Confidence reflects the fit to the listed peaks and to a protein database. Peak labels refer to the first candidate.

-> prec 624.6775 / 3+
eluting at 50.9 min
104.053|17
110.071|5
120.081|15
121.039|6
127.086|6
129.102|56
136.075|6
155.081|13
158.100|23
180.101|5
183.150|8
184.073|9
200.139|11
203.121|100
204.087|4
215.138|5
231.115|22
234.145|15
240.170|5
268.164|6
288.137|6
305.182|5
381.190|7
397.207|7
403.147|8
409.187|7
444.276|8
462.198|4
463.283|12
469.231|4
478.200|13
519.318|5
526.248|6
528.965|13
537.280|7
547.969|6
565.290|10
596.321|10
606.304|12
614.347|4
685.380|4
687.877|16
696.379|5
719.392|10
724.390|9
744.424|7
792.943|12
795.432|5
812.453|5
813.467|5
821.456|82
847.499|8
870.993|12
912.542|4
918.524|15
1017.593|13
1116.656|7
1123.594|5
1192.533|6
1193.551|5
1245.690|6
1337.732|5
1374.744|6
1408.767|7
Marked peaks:
234.145 y2
305.182 y3
519.318 y5
719.392 y7
918.524 y9
1017.593 y10
1116.656 y11
1245.690 y12
1374.744 y13
687.877 y13²⁺
744.424 y14²⁺
792.943 y15²⁺
528.965 y15³⁺
821.456 y16²⁺
547.969 y16³⁺
870.993 y17²⁺
231.115 b2
288.137 b3
614.347 y12-H2O²⁺
812.453 y16-H2O²⁺
203.121 a2
127.086 int GP-CO
155.081 int GP
200.139 int AK
215.138 int TL
268.164 int GPI
397.207 int GPIE
469.231 int PIEE
104.053 Imm-M
Candidates:
* MVGPIEEVVAKAETLAKS | very strong
PTMs: none | Elemental formula: C82H142N20O27S | Monoisotopic mass: 1871.0074 Da | Mass error: +1.7 ppm | Bonds covered: 13 of 17 | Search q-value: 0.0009 | Residues whose order the peaks leave open: A10-K11, A12-E13, T14-L15, K17-S18

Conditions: The specimen is from Diaphorina citri. These are peptides measured without any protease digest. Recorded on Orbitrap Fusion Lumos.